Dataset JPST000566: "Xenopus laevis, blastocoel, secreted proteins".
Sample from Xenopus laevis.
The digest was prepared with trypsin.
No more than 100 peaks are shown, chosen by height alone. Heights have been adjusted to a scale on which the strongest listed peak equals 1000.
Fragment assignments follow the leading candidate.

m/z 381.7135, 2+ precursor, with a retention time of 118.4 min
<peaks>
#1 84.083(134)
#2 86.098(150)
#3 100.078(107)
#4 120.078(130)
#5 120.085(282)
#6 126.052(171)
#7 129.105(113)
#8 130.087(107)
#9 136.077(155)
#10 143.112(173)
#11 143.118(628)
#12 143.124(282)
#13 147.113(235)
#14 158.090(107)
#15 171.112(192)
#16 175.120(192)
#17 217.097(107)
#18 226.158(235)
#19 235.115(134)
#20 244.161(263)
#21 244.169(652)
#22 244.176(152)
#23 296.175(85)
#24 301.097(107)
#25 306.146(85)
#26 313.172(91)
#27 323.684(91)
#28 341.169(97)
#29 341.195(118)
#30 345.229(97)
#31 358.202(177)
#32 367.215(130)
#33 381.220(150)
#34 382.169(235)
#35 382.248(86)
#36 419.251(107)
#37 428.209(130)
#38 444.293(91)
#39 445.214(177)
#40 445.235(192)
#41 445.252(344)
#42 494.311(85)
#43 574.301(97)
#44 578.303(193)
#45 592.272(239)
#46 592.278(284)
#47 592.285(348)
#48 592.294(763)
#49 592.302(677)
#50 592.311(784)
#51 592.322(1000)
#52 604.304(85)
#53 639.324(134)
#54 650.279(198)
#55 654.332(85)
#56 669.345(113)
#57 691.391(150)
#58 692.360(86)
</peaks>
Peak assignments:
ion	m/z
y5	592.311
y2	244.169
a2	143.118
y1	147.113
y2-18	226.158
b2	171.112
y4	445.235
y3	358.202
y6	691.391
Imm-K-17	84.083
y4-17	428.209
y1-18	129.105
y1-17	130.087
y3-17	341.169
y5-18	574.301
Interpretation: AVFSNPK (near certain)
Elemental formula: C35H55N9O10
Theoretical neutral mass: 761.4072 Da
Precursor error: +6.9 ppm
Order not shown by the fragments: none